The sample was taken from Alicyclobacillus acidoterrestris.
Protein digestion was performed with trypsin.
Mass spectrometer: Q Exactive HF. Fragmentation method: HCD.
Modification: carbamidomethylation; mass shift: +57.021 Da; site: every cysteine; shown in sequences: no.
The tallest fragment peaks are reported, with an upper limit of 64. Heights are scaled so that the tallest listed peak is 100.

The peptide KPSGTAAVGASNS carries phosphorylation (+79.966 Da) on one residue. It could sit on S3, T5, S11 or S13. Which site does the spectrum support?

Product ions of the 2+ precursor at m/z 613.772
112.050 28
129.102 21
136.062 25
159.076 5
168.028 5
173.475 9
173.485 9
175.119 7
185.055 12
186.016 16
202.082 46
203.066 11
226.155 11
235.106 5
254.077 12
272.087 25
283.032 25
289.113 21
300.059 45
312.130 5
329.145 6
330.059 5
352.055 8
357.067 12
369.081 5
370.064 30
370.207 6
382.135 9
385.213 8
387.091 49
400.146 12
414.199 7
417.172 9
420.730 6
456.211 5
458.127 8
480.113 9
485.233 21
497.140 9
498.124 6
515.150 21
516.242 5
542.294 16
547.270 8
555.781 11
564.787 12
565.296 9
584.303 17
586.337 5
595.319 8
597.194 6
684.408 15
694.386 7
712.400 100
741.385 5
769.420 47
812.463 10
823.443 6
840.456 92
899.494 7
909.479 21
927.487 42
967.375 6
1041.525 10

The modification is assigned to S13: KPSGTAAVGASNS(ph). Ion(s) y1+ at 186.016, y2+ at 300.059 and b11+ at 927.487: match for S13, no match for S11. Modification at S13 explains y3+ at 387.091, b8+ at 712.400 and b10+ at 840.456; modification at T5 does not. The signal assigned to y3+ at 387.091, b8+ at 712.400 and b10+ at 840.456 is compatible with S13 and not with S3.

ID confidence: 0.99
Peak annotations:
y1+ 186.016
y2+ 300.059
y3+ 387.091
y4+ 458.127
y5+ 515.150
b2+ 226.155
b4+ 370.207
b6+ 542.294
b8+ 712.400
b9+ 769.420
b9++ 385.213
b10+ 840.456
b10++ 420.730
b11+ 927.487
b12+ 1041.525
y2-H3PO4+ 202.082
y2-NH3+ 283.032
y3-H3PO4+ 289.113
y3-H2O+ 369.081
y3-NH3+ 370.064
y5-H3PO4+ 417.172
y5-H2O+ 497.140
y5-NH3+ 498.124
y6-H3PO4+ 516.242
y6-NH3+ 597.194
b7-H2O+ 595.319
b8-H2O+ 694.386
b11-H2O+ 909.479
a10+ 812.463
a11+ 899.494
precursor-H3PO4++ 564.787
int. GT 159.076
int. PSGTA 414.199
int. PSGTAA 485.233